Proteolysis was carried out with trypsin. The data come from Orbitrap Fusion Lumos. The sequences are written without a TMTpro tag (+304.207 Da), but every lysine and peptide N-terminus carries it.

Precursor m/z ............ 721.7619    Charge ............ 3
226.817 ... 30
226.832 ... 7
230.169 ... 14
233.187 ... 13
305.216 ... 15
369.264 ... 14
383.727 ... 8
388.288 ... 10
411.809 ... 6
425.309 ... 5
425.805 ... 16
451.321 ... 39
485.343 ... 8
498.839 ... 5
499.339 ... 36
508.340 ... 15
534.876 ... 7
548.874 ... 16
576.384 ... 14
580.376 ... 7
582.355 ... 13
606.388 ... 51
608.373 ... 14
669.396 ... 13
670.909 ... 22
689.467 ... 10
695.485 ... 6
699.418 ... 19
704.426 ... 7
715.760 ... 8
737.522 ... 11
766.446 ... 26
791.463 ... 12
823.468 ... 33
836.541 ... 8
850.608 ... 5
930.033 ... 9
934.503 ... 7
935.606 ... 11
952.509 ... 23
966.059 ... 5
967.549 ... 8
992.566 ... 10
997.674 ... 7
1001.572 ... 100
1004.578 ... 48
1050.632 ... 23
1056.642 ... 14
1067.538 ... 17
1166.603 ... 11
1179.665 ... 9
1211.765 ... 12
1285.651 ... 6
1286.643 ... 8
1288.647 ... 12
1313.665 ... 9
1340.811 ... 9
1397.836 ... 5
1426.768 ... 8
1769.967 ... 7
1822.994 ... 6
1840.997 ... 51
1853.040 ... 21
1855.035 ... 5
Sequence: KIFVDEGPSMK - 99%
Chemical formula: C80[13C]21H166N16[15N]6O26S | Monoisotopic mass: 2162.2591 Da | Matched intensity: 46% | Neutral mass: 2162.264 Da
What each peak is: 451.321 (y1), 582.355 (y2), 669.396 (y3), 766.446 (y4), 383.727 (y4 2+), 823.468 (y5), 952.509 (y6), 1067.538 (y7), 1166.603 (y8), 1313.665 (y9), 1426.768 (y10), 737.522 (b1), 369.264 (b1 2+), 850.608 (b2), 425.805 (b2 2+), 997.674 (b3), 499.339 (b3 2+), 548.874 (b4 2+), 1211.765 (b5), 606.388 (b5 2+), 1340.811 (b6), 670.909 (b6 2+), 1397.836 (b7), 699.418 (b7 2+), 791.463 (b9 2+), 934.503 (y6-H2O), 715.760 (prec-H2O 3+), 305.216 (cleaved tag)